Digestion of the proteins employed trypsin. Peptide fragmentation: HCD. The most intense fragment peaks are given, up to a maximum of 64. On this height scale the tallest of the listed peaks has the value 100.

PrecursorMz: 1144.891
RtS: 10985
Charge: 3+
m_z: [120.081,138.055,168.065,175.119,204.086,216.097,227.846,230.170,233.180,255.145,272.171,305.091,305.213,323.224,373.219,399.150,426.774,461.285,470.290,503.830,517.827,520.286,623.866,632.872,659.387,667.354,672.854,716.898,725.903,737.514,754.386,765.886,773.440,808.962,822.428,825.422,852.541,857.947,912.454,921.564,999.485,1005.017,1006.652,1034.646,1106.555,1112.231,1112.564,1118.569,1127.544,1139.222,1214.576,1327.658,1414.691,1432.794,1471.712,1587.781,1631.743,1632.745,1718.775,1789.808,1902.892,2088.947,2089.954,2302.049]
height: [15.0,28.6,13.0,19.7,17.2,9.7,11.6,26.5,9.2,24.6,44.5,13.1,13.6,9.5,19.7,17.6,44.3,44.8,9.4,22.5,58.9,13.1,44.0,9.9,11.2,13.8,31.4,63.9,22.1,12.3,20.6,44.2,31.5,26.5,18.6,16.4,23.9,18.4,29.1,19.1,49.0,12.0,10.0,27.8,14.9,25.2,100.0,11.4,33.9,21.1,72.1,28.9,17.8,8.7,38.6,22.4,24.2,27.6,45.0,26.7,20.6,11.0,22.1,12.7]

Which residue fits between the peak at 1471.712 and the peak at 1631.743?
The gap amounts to 160.031; the matching residue is cysteine (C) with carbamidomethylation at residue mass 160.031.

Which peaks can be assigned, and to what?
120.081 imm. F | 175.119 y(1) | 216.097 SQ internal | 255.145 y(2)-NH3 | 272.171 y(2) | 305.091 SC[+57.0215]G internal | 305.213 intact tag | 373.219 y(3) | 399.150 PDAD internal | 426.774 b(2)^2 | 461.285 b(3)-H3PO4^2 | 517.827 b(4)-H3PO4^2 | 520.286 y(4) | 623.866 b(6)-H3PO4^2 | 659.387 b(7)-H3PO4^2 | 667.354 y(5) | 672.854 b(6)^2 | 716.898 b(8)-H3PO4^2 | 737.514 b(1) | 754.386 y(6) | 765.886 b(8)^2 | 773.440 b(9)-H3PO4^2 | 808.962 b(10)-H3PO4^2 | 822.428 b(9)^2 | 825.422 y(7) | 852.541 b(2) | 857.947 b(10)^2 | 912.454 y(8) | 921.564 b(3)-H3PO4 | 999.485 y(9) | 1034.646 b(4)-H3PO4 | 1112.231 parent-H3PO4^3 | 1127.544 y(10) | 1139.222 parent-NH3^3 | 1214.576 y(11) | 1327.658 y(12) | 1414.691 y(13) | 1432.794 b(8)-H3PO4 | 1471.712 y(14) | 1631.743 y(15) | 1632.745 y(15) isotope | 1718.775 y(16) | 1789.808 y(17) | 1902.892 y(18) | 2088.947 y(20) | 2089.954 y(20) isotope

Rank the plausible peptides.
[+304.2071]-K[+304.2071]DS[+79.9663]LPDADLASC[+57.0215]GSLSQSSASFFTPR 99%

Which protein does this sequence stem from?
Pleckstrin homology-like domain family B member 2 (PHLDB2, Q86SQ0), residues 511 to 536.